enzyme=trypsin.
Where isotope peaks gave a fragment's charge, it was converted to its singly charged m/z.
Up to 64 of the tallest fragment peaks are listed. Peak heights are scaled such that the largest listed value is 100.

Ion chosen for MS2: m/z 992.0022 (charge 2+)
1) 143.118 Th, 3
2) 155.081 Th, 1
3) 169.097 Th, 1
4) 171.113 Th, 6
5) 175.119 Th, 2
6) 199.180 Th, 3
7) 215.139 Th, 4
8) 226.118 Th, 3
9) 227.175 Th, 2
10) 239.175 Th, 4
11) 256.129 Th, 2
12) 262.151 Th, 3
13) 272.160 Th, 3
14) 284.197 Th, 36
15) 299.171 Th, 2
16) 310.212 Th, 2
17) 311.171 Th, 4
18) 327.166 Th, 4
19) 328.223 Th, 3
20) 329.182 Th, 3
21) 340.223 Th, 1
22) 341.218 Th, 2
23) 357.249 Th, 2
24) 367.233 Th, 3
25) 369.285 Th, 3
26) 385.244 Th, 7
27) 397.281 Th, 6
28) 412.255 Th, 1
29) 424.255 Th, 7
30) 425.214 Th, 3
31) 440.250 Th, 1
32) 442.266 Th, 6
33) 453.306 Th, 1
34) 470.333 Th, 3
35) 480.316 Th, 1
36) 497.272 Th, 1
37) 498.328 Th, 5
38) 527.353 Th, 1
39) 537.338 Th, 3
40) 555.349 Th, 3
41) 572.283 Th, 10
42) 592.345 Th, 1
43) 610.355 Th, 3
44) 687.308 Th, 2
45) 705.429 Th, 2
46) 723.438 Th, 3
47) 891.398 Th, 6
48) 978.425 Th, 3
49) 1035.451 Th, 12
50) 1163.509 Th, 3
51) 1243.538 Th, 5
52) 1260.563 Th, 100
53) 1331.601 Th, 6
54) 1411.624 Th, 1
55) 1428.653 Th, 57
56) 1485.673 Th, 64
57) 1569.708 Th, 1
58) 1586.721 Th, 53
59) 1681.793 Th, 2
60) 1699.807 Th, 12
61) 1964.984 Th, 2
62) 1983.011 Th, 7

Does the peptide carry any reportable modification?
No, nothing to report.

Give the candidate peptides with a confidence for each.
GIIITGPAPQGSGFDFYSR, secure, 99%

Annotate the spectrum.
175.119 -> y1 +R | 262.151 -> y2 +S | 425.214 -> y3 +Y | 572.283 -> y4 +F | 687.308 -> y5 +D | 891.398 -> y7 +GF | 978.425 -> y8 +S | 1035.451 -> y9 +G | 1163.509 -> y10 +Q | 1260.563 -> y11 +P | 1331.601 -> y12 +A | 1428.653 -> y13 +P | 1485.673 -> y14 +G | 1586.721 -> y15 +T | 1699.807 -> y16 +I | 171.113 -> b2 +GI | 284.197 -> b3 +I | 397.281 -> b4 +I | 498.328 -> b5 +T | 555.349 -> b6 +G | 723.438 -> b8 +PA | 1243.538 -> y11-NH3 | 1411.624 -> y13-NH3 | 1569.708 -> y15-NH3 | 1681.793 -> y16-H2O | 480.316 -> b5-H2O | 537.338 -> b6-H2O | 705.429 -> b8-H2O | 143.118 -> a2 | 369.285 -> a4 | 470.333 -> a5 | 527.353 -> a6 | 155.081 -> int(GP) | 169.097 -> int(PA) | 199.180 -> int(II-CO) | 215.139 -> int(IT) | 226.118 -> int(PQ) | 227.175 -> int(II) | 256.129 -> int(TGP) | 272.160 -> int(ITG) | 310.212 -> int(IIT-H2O) | 327.166 -> int(TGPA) | 328.223 -> int(IIT) | 385.244 -> int(IITG)

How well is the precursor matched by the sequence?
The calculated value is m/z 992.0022, and the resulting error is 0.0 ppm.

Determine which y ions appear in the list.
y1, y2, y3, y4, y5, y7, y8, y9, y10, y11, y12, y13, y14, y15 and y16.

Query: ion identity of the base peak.
The ion y11 accounts for m/z 1260.563: the last 11 residues (PQGSGFDFYSR), charge 1+.